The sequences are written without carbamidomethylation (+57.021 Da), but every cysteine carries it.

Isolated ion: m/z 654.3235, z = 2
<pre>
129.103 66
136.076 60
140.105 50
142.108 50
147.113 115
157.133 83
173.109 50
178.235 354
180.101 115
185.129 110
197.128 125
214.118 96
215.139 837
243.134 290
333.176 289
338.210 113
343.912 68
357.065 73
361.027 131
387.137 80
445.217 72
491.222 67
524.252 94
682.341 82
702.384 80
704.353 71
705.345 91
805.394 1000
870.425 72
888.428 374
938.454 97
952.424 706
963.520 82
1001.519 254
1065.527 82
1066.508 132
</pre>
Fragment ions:
805.394 y7+
215.139 a2+
952.424 y8+
888.428 y8-CH4SO+
243.134 b2+
333.176 y3+
1001.519 y9-CH4SO+
147.113 y1+
338.210 b3-H2O+
524.252 y9-H2O++
1065.527 y9+
704.353 y6+
491.222 internal-IM[Oxidation]TE
129.103 y1-H2O+
Sequence: EIIM[Oxidation]TELEGEK
Probability: 99%
Modifications: oxidation on M4
Matched intensity: 67%
Bond coverage: 6 of 10

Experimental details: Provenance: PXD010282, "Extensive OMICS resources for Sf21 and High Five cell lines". Organisms in this study: Spodoptera frugiperda and Trichoplusia ni. Sample conditions: strain: High Five; material: cells; extract: tryptic peptides, high pH reversed-phase prefractionated; method: MaxQuant Andromeda peak list, HCD FTMS. enzyme=trypsin. Processing: isotope clusters collapsed and converted to charge 1; other peaks left as measured.